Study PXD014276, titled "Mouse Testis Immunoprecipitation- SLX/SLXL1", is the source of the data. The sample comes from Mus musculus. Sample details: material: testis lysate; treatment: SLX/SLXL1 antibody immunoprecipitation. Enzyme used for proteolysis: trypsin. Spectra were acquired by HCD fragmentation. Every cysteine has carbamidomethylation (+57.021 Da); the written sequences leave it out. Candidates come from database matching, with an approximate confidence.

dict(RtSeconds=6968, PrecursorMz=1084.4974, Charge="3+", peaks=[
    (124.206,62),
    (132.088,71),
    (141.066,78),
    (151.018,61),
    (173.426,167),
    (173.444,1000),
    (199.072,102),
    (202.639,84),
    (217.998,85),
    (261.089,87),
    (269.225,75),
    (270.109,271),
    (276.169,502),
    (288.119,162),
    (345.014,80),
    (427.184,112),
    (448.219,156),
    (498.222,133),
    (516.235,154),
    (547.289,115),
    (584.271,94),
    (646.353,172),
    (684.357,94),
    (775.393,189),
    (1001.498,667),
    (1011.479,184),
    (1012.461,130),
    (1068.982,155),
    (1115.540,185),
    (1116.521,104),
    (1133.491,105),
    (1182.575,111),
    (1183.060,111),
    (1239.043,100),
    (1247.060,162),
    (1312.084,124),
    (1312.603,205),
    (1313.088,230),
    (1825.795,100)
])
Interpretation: ASELDLMEVQNPVTHDDGNANPEEVVGDTR
Assignment confidence: highly likely, 90%
PTMs: none; Theoretical neutral mass: 3250.4684 Da; Intensity explained: 54%; Backbone bonds with an ion: 13 of 29; Peptide ends: one end was not made by the enzyme; Stretches of unproven order: A1-E3, L4-D5, M7-Q10, P12-V13, T14-A20, P22-E23, G27-D28, T29-R30
Peak labels: {"b2-H2O": 141.07, "int ME": 261.09, "b3-H2O": 270.11, "y2": 276.17, "b3": 288.12, "y4": 448.22, "b5-H2O": 498.22, "b5": 516.24, "y5": 547.29, "y6": 646.35, "y7": 775.39, "y9": 1001.50, "y19^2": 1011.48, "b20^2": 1068.98, "y10": 1115.54, "b10": 1116.52, "b23^2": 1239.04, "y24^2": 1312.08, "y17": 1825.80}